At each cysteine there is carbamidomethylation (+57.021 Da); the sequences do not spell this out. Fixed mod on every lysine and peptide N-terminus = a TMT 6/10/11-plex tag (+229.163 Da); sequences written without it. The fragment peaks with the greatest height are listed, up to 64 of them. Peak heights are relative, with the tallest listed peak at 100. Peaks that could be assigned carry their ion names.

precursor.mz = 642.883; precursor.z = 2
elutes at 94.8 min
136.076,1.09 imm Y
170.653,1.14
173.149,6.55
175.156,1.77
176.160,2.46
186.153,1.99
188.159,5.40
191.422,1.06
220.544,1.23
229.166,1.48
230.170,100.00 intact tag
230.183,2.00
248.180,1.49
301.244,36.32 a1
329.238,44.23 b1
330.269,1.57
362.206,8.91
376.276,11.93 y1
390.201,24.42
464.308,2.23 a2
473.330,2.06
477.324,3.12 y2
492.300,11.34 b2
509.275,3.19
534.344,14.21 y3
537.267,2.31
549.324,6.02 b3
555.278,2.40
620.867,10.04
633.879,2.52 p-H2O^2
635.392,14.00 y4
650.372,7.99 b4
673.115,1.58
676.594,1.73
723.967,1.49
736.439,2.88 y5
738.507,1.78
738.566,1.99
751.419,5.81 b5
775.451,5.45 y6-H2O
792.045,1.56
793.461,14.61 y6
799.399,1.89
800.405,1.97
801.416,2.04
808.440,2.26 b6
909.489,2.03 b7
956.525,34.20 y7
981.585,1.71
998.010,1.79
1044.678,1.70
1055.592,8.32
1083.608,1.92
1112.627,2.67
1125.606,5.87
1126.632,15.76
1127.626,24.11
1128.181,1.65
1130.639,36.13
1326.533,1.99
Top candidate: VYGTTGTK
Conf.: 99%
Modifications: only the fixed ones; Calculated monoisotopic mass: 1283.7491 Da; Explained intensity: 62%; Bond coverage: 7 of 7; Protein's organism: Homo sapiens; Measured neutral mass: 1283.751 Da; Residues whose order the peaks leave open: none

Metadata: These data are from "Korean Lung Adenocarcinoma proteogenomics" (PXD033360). The sample comes from Homo sapiens. The sample: material: lung tissue; clinical group: never-smoker lung adenocarcinoma without EGFR or ALK alteration; extract: tryptic peptides, high-pH reversed-phase fraction, global proteome; fraction: 10. The proteins had been digested by trypsin. Fragmentation was carried out by HCD, with Q Exactive as the instrument.